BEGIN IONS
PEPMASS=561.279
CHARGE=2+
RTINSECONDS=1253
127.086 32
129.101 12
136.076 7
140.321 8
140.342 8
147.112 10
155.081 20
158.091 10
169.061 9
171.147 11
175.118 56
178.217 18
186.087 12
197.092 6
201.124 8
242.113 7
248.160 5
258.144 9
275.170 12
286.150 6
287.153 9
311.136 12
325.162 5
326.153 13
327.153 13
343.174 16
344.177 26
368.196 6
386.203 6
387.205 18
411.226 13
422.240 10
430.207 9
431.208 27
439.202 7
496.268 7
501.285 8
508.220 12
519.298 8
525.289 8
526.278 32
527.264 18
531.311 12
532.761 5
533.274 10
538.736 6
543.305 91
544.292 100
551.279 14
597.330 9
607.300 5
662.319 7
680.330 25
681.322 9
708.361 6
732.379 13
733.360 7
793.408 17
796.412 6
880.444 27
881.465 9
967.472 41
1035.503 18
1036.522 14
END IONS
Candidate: GPSSLEEFQK - 0.99
Formula: C49H76N12O18; Explained intensity: 27%; Bond coverage: 9 of 9
Ions assigned: 147.112: y1 | 275.170: y2 | 422.240: y3 | 551.279: y4 | 680.330: y5 | 793.408: y6 | 880.444: y7 | 967.472: y8 | 532.761: y9^2 | 155.081: b2 | 242.113: b3 | 129.101: y1-H2O | 258.144: y2-NH3 | 533.274: y4-H2O | 662.319: y5-H2O | 311.136: b4-H2O | 127.086: a2

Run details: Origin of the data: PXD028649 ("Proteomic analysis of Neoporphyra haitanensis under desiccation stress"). The sample was prepared from Pyropia haitanensis. The sample: material: thalli; treatment: desiccation to 5% relative water content. Proteins were subjected to digestion with trypsin. Which instrument and fragmentation? Orbitrap Fusion Lumos and HCD.